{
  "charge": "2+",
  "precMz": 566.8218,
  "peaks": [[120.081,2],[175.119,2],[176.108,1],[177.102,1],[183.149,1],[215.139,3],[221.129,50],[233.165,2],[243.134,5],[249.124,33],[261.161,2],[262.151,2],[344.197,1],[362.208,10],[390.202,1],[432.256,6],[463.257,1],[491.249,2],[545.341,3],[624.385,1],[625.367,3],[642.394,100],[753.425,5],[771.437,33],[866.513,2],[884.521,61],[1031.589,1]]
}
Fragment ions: y1 (175.119); y2 (262.151); y4 (432.256); y5 (545.341); y6 (642.394); y7 (771.437); y8 (884.521); y9 (1031.589); b2 (249.124); b3 (362.208); b4 (491.249); y6-H2O (624.385); y6-NH3 (625.367); y7-H2O (753.425); y8-H2O (866.513); b3-H2O (344.197); a2 (221.129); a4 (463.257); internal-LE-CO (215.139); internal-FL-CO (233.165); internal-LE (243.134); internal-FL (261.161); internal-FLE (390.202); F immonium (120.081)
Candidates, best first: {"TFLEPLGISR": "99%"}
Backbone bonds with an ion: 8 of 9
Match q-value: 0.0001
Source protein: Sentrin-specific protease 8 isoform X1 (LOC113492619, A0A7E5VCF3)
Location: 73-82
Order not shown by the fragments: G7-I8

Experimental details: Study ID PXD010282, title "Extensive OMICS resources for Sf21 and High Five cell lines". Organisms in this study: Spodoptera frugiperda and Trichoplusia ni. Proteins were proteolysed with trypsin. Peaks come from MaxQuant's processed lists, in which most multiply charged fragments are given as 1+.